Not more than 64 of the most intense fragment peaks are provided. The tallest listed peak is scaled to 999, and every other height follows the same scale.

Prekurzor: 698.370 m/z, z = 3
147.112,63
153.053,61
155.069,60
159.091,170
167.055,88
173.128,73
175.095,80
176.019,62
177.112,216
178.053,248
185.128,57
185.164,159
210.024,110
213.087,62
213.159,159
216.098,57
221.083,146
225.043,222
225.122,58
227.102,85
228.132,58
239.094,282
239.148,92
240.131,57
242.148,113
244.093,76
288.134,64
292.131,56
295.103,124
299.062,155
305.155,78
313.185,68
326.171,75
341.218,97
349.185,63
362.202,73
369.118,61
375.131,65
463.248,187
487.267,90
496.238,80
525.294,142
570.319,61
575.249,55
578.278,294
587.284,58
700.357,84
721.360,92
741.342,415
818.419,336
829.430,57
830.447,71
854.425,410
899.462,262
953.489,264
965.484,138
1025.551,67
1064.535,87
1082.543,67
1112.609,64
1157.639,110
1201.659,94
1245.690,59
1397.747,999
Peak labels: 147.112 [y1], 362.202 [y3], 463.248 [y4], 578.278 [y5], 741.342 [y6], 854.425 [y7], 953.489 [y8], 213.159 [b2], 587.284 [b5], 899.462 [b8], 185.164 [a2], 313.185 [int(LQA)], 341.218 [int(LQV)], 375.131 [int(MDQ)]
Plausible peptides:
1) VLMDQLQALQVLYDTSQK: firm, 99%
Calculated monoisotopic mass: 2092.0874 Da
Intensity explained: 30%
From protein: Coiled-coil domain-containing protein 136 (Ccdc136, Q3TVA9)
Taxon: Mus musculus
Precursor neutral mass: 2092.088 Da
Residues the ladder does not order: V1-L2, M3-Q5, L6-A8, L9-Q10, S16-Q17

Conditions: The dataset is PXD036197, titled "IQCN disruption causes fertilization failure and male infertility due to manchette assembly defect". The origin of the sample is Mus musculus. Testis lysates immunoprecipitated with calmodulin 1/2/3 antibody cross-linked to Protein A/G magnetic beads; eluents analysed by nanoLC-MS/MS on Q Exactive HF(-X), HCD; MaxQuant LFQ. Recorded for this sample: strain: C57BL/6J; material: testis; time: 8 weeks of age; extract: calmodulin immunoprecipitation eluate. Proteolytic enzyme: trypsin. The experiment used Q Exactive HF as its mass spectrometer. Charge deconvolution was applied to those fragments whose charge was readable.